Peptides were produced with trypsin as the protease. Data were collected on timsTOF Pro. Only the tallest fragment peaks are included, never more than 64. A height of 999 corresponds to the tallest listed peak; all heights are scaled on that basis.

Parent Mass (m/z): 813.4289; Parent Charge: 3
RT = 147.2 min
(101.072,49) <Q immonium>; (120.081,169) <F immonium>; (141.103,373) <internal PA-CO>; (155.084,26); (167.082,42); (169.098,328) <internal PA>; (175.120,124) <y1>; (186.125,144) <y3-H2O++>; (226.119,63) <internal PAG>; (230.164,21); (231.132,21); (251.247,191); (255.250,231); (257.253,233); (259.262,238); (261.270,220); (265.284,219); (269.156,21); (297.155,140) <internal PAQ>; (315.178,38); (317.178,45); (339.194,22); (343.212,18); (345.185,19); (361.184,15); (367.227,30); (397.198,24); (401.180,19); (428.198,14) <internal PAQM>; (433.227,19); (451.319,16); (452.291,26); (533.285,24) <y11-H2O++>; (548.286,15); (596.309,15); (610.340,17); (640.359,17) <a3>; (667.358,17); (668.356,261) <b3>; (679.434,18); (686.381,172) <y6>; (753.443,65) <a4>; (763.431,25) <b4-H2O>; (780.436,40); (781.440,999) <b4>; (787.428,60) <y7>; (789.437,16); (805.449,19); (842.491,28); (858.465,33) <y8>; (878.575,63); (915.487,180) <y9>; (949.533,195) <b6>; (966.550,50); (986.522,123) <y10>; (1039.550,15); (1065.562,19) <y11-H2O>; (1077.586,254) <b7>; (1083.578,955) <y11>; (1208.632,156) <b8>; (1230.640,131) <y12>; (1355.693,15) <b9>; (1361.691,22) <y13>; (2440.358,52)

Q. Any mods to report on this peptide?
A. Yes. Present: a TMTpro tag on the N-terminus.

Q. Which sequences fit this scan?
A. [TMTpro]-FSELPAQMFPAGATPAEITR, 0.99

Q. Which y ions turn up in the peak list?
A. y1, y6, y7, y8, y9, y10, y11, y12 and y13.